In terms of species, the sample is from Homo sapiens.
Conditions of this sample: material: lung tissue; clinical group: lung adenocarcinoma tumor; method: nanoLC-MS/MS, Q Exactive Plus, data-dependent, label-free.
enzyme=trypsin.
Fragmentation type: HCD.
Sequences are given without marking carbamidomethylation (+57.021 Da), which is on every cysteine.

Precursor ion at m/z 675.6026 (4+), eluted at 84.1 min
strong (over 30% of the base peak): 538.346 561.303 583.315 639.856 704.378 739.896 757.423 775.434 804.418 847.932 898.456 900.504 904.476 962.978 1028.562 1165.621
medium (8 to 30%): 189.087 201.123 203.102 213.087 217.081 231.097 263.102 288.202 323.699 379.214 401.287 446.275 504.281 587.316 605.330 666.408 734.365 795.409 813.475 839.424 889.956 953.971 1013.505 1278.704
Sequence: GLKFN[Deamidated]LTETSEAEIHQSFQHLLR
Estimated probability: 90%
Mods: deamidation on N5
Chemical formula: C120H187N33O38
Matched intensity: 94%
Backbone bonds with an ion: 18 of 22
Protein: Alpha-1-antichymotrypsin (SERPINA3, P01011)
Protein positions: 102-124
Taxon: Homo sapiens
Order not fixed by the main ion series: G1-F4, L22-R23
What each peak is: y2 at 288.202; y3 at 401.287; y4 at 538.346; y5 at 666.408; y6 at 813.475; y7 at 900.504; y8 at 1028.562; y9 at 1165.621; y9 2+ at 583.315; y10 at 1278.704; y10 2+ at 639.856; y11 2+ at 704.378; y12 2+ at 739.896; y13 2+ at 804.418; y14 2+ at 847.932; y15 2+ at 898.456; y16 2+ at 962.978; y17 2+ at 1013.505; b4 at 446.275; b5 at 561.303; b7 at 775.434; b8 at 904.476; y13-H2O 2+ at 795.409; y14-NH3 2+ at 839.424; y16-H2O 2+ at 953.971; b7-H2O at 757.423; b7-H2O 2+ at 379.214; int TS at 189.087; int TE-CO at 203.102; int TE-H2O at 213.087; int SE at 217.081; int TE at 231.097; int FN[Deamidated] at 263.102; int LKFN[Deamidated] at 504.281